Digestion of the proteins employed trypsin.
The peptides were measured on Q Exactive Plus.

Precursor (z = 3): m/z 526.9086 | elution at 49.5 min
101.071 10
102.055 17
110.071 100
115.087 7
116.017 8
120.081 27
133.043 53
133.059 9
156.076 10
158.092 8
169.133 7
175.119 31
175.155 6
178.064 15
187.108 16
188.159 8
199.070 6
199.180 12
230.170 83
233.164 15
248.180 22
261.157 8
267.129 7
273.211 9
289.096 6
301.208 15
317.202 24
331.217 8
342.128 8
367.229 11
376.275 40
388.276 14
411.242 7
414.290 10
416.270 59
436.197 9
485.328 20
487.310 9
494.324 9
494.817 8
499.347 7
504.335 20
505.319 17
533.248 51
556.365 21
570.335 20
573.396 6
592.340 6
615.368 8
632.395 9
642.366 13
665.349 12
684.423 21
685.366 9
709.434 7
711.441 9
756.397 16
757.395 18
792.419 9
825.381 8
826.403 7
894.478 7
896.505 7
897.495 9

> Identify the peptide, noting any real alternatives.
[+229.1629]-SVPEDC[+57.0215]EPTC[+57.0215]R
Confidence in the match: almost certain, 99%
Alternatives: none found

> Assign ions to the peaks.
mz,ion
102.06,imm E
133.04,imm C(cam)
158.09,y1-17
175.12,y1
230.17,whole tag
267.13,y4^2
317.20,b1
342.13,PED internal
388.28,a2
416.27,b2
436.20,y3
485.33,a3
533.25,y4
642.37,b4
757.40,b5

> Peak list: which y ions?
y1, y3 and y4.

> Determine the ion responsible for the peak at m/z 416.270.
Ion: b2. m/z: 416.270. Corresponds to the first 2 residues (SV), charge 1+.

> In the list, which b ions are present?
b1, b2, b4 and b5.

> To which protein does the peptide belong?
Fc gamma binding protein (FCGBP, A0A3Q2I7S8), residues 2057 to 2067.